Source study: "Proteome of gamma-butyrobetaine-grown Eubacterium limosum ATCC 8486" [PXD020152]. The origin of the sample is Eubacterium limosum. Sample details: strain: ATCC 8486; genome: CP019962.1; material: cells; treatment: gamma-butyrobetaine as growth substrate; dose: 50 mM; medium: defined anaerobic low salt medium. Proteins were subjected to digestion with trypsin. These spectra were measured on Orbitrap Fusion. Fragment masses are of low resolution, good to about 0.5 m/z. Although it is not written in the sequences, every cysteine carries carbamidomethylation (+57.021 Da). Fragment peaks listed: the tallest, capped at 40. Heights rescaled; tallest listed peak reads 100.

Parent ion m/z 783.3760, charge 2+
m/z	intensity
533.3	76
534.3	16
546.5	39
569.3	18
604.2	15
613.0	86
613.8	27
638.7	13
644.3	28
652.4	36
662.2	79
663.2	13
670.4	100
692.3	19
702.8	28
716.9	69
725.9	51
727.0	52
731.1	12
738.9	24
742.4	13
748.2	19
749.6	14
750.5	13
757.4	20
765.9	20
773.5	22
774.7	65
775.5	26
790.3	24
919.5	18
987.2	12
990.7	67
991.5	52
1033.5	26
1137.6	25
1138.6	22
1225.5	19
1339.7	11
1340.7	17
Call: LLDSFAEKENRED (99%)
Mods: none
Elemental formula: C66H104N18O26
Error: +0.3 ppm
Cleavages seen: 11 of 12
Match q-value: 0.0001
Precursor neutral mass: 1564.737 Da
Peak assignments: 533.3: y4; 662.2: y5; 790.3: y6; 919.5: y7; 990.7: y8; 1137.6: y9; 569.3: y9 2+; 613.0: y10 2+; 1339.7: y11; 670.4: y11 2+; 727.0: y12 2+; 1033.5: b9; 652.4: b11 2+; 716.9: b12 2+; 644.3: y5-H2O; 774.7: precursor-H2O 2+; 534.3: y4 iso1; 663.2: y5 iso1; 1138.6: y9 iso1